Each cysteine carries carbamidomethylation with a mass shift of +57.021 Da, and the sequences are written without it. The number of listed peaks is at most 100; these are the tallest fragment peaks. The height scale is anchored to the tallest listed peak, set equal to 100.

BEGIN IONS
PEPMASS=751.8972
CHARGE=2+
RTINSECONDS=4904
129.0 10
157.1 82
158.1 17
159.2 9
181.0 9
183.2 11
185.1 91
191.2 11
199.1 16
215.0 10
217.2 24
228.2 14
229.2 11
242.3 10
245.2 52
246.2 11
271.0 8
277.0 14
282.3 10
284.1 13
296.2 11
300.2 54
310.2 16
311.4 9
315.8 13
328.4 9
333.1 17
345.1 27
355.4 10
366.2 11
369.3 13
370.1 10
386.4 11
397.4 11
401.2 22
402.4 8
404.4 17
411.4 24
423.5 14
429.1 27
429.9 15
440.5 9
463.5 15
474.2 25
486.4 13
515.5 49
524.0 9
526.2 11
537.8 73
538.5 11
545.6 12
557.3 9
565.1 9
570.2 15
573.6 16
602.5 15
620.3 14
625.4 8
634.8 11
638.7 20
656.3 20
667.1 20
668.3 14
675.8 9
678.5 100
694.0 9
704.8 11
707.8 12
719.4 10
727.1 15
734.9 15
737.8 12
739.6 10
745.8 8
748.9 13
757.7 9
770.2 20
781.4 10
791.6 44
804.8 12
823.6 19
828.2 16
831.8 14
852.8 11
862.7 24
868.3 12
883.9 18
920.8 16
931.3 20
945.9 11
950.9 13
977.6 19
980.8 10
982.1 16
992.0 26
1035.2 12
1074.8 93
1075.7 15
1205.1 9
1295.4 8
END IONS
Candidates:
1) ALDEPDALYGLVAR (99%)
Mods: none
Calculated monoisotopic mass: 1501.7777 Da
Backbone bonds with an ion: 9 of 13
Precursor neutral mass: 1501.780 Da
Residues whose order the peaks leave open: A1-L2, G10-L11, V12-R14
Identified fragments: {"a2 or y1-H2O": 157.1, "b2": 185.1, "y2-H2O": 228.2, "b3-H2O": 282.3, "b3": 300.2, "y3": 345.1, "b4-H2O": 411.4, "b4": 429.1, "y5": 515.5, "b5": 526.2, "y10(2+)": 537.8, "y11(2+)": 602.5, "y6": 678.5, "y7": 791.6, "y8": 862.7, "y9": 977.6, "y10": 1074.8, "y10 13C": 1075.7}

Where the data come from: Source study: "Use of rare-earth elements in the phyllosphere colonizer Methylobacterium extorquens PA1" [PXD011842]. Sample: Methylorubrum extorquens PA1. Sample details: strain: PA1; material: bacterial cells. Proteins were cut into peptides with trypsin. Fragment spectra were generated by HCD and measured on Orbitrap Fusion. Fragment masses are of low resolution, good to about 0.5 m/z.